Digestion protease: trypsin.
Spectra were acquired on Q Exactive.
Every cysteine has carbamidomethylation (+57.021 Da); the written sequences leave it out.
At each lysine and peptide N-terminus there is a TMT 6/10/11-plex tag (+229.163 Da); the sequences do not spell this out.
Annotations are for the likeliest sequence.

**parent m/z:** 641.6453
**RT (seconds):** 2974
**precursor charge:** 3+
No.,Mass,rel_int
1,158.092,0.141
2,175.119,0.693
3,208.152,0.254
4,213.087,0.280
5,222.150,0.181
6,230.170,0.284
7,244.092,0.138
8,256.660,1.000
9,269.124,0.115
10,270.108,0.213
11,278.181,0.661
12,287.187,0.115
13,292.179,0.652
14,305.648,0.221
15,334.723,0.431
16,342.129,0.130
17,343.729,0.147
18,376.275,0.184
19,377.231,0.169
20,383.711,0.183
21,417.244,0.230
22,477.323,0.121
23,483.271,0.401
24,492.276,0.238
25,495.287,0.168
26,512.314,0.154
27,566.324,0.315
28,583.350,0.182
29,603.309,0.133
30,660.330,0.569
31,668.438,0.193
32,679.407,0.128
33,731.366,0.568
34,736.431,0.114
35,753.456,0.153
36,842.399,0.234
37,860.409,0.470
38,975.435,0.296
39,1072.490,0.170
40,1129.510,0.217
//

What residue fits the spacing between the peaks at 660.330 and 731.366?
Peak-to-peak difference 71.036; matches alanine (A), residue mass 71.037.

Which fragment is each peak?
* 175.119 = y1 +R
* 417.244 = y3 +LE
* 603.309 = y5 +GE
* 660.330 = y6 +G
* 731.366 = y7 +A
* 860.409 = y8 +E
* 975.435 = y9 +D
* 1072.490 = y10 +P
* 1129.510 = y11 +G
* 222.150 = b2²⁺ +RG
* 305.648 = b3²⁺ +S[Phospho]
* 158.092 = y1-NH3
* 842.399 = y8-H2O
* 512.314 = b3-H3PO4
* 256.660 = b3-H3PO4²⁺
* 583.350 = b4-H3PO4
* 292.179 = b4-H3PO4²⁺
* 753.456 = b6-H3PO4
* 377.231 = b6-H3PO4²⁺
* 483.271 = b8-H3PO4²⁺
* 213.087 = internal PD
* 244.092 = internal GGE
* 270.108 = internal GPD
* 342.129 = internal PDE
* 230.170 = tag ion

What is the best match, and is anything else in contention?
1) RGS[Phospho]ALGPDEAGGELER [99%]